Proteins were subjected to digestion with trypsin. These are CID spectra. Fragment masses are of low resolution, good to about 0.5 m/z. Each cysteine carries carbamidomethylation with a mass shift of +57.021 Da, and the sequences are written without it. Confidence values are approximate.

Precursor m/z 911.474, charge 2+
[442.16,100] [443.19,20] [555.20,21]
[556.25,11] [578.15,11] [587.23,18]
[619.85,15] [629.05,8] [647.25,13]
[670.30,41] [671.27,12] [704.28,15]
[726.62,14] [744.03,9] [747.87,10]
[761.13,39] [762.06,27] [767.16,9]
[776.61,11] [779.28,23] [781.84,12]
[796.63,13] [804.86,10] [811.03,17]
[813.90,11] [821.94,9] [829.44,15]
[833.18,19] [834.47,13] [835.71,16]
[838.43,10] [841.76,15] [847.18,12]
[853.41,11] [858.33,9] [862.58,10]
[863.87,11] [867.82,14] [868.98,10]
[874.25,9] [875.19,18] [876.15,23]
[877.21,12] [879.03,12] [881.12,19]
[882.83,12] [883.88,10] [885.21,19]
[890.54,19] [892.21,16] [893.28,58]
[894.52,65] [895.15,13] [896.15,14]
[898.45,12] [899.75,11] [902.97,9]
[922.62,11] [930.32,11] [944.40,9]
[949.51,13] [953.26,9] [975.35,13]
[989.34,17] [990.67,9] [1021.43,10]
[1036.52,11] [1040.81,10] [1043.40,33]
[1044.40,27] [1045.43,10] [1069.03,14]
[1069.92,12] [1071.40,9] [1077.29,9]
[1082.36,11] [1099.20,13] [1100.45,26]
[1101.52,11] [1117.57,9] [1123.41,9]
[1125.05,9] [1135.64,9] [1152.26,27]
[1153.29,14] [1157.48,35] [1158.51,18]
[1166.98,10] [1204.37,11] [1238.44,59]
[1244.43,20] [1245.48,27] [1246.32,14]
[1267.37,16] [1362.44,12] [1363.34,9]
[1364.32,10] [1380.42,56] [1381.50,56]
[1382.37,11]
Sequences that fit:
1. DSVYLSGGPLYDIPLGR (confident, 99%)
PTMs: none; Monoisotopic mass: 1820.9309 Da; Intensity explained: 42%; Bonds covered: 9 of 16; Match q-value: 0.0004; Stretches of unproven order: D1-L5, P14-R17
Ions assigned:
442.16 → y4
555.20 → y5
670.30 → y6
833.18 → y7
1043.40 → y9
1100.45 → y10
1157.48 → y11
1244.43 → y12
578.15 → b5
779.28 → b8
876.15 → b9
989.34 → b10
1152.26 → b11
1267.37 → b12
1380.42 → b13
647.25 → b6-18
704.28 → b7-18
858.33 → b9-18
1362.44 → b13-18
761.13 → y14^2+ or b8-18
443.19 → y4 M+1
671.27 → y6 M+1
877.21 → b9 M+1
1044.40 → y9 M+1
1101.52 → y10 M+1
1153.29 → b11 M+1
1158.51 → y11 M+1
1363.34 → b13-18 M+1
1381.50 → b13 M+1